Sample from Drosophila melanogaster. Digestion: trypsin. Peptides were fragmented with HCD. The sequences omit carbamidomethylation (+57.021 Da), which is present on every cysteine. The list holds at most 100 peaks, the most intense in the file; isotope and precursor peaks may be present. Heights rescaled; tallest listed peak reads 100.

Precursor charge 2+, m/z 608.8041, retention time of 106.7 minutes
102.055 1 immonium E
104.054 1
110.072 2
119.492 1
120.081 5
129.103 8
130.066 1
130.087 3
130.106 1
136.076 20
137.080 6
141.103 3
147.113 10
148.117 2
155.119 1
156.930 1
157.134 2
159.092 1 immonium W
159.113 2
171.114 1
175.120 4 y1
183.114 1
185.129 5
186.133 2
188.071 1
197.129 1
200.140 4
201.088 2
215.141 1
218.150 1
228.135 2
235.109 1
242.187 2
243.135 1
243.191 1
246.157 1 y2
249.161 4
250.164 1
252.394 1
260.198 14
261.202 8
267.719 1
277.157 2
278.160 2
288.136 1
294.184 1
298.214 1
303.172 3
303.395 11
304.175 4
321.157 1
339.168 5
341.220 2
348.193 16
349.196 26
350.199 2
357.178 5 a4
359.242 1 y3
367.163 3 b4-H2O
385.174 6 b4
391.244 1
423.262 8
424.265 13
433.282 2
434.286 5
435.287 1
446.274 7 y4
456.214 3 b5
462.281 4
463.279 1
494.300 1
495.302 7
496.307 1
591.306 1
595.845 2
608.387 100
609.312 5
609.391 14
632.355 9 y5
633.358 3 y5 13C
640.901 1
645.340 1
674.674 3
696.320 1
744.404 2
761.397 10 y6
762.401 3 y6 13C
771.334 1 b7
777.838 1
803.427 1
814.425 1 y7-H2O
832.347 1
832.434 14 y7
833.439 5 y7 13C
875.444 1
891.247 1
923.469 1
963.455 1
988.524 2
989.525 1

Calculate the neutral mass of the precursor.
The calculation (m/z − 1.00728) × 2 returns 1215.594 Da.

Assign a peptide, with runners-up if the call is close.
- [Gln->pyro-Glu]-QSSVAEWSLAR (confidence 99%)

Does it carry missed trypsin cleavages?
No site was missed.

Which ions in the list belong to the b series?
b4, b5 and b7.

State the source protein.
Probable NADH dehydrogenase [ubiquinone] iron-sulfur protein 7, mitochondrial (ND-20, Q9VXK7), residues 64 to 74.